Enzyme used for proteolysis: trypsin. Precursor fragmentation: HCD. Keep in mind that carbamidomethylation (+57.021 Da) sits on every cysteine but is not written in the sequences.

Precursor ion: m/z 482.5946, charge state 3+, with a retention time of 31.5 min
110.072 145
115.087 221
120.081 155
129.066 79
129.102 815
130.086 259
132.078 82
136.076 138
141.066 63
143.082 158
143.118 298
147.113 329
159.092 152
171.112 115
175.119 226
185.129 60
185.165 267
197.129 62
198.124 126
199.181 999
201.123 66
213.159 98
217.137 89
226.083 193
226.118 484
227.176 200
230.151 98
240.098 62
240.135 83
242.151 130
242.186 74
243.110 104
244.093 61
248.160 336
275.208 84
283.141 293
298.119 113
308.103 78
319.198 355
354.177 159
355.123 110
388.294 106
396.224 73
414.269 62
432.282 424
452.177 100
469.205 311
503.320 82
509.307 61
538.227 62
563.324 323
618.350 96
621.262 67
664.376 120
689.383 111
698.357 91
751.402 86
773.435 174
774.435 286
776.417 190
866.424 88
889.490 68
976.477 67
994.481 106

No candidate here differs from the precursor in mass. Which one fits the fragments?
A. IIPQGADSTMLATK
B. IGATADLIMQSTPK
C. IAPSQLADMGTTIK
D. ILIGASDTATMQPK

A, sequence IIPQGADSTMLATK. Matches (b and y ions) = 11 for A, 3 for B, 2 for C and 2 for D.

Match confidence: secure
Marked peaks:
129.102,y1-18
130.086,y1-17
147.113,y1
199.181,a2
227.176,b2
230.151,y2-18
244.093,internal GAD
248.160,y2
283.141,internal PQG
319.198,y3
354.177,internal PQGA
396.224,internal IPQG
414.269,y4-18
432.282,y4
469.205,internal PQGAD
509.307,b5
563.324,y5
664.376,y6
751.402,y7
866.424,y8
976.477,y10-18
994.481,y10